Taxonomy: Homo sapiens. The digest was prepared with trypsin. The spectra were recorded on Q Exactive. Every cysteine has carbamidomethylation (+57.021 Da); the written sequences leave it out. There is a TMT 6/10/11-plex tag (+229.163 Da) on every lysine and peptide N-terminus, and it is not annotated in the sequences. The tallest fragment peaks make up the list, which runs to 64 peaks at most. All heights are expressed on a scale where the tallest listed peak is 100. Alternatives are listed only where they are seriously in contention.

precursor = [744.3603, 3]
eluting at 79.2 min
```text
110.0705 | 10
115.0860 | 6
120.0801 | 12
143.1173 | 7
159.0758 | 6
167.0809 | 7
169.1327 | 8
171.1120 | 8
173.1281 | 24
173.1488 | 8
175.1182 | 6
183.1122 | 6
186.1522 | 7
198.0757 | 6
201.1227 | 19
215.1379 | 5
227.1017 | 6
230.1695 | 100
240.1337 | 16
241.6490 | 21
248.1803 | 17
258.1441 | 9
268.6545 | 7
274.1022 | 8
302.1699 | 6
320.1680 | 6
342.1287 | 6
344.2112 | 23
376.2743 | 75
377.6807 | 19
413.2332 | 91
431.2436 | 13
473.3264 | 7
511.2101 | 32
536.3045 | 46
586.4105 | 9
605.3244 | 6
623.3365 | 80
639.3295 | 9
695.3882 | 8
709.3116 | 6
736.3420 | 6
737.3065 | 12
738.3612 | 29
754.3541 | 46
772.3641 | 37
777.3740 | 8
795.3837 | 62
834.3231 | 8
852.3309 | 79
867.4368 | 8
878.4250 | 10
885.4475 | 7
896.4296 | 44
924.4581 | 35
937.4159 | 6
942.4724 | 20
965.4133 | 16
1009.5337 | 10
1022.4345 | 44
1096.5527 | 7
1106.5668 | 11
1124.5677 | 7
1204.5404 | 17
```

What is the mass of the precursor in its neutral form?
2230.059 Da, found by subtracting 1.00728 from the m/z and multiplying the difference by 3.

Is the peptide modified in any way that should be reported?
Yes. Mods: phosphorylation on S2.

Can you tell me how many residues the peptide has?
16 residues.

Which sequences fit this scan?
NS(ph)PEDLGLSLTGDSCK
Chance of being right: 99%

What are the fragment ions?
tag ion 230.1695 | b2-98 413.2332 | y3 623.3365 | b5 852.3309 | y1 376.2743 | y5 795.3837 | y2 536.3045 | b5-98 754.3541 | y6 896.4296 | b7 1022.4345 | b7-98 924.4581 | b2 511.2101 | y4 738.3612 | internal-LS-28 173.1281 | b1 344.2112 | internal-LS 201.1227 | b9-18 1204.5404 | b6 965.4133 | internal-GLS-18 240.1337 | b4 737.3065 | y6-18 878.4250 | b4-98 639.3295 | internal-GLS 258.1441 | b6-98 867.4368 | internal-TGD 274.1022 | b5-18 834.3231 | internal-LG 171.1120 | y5-18 777.3740 | internal-LG-28 143.1173 | y8 1096.5527 | y2^2+ 268.6545 | b9-98 1124.5677 | internal-PED 342.1287 | a6 937.4159 | internal-LS-18 183.1122 | a4 709.3116 | y9^2+ 605.3244 | internal-PE 227.1017 | internal-TG 159.0758 | internal-SLT 302.1699 | internal-LT 215.1379

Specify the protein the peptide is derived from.
TP53-binding protein 1 (TP53BP1, Q12888), residues 499 to 514.

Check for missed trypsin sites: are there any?
None.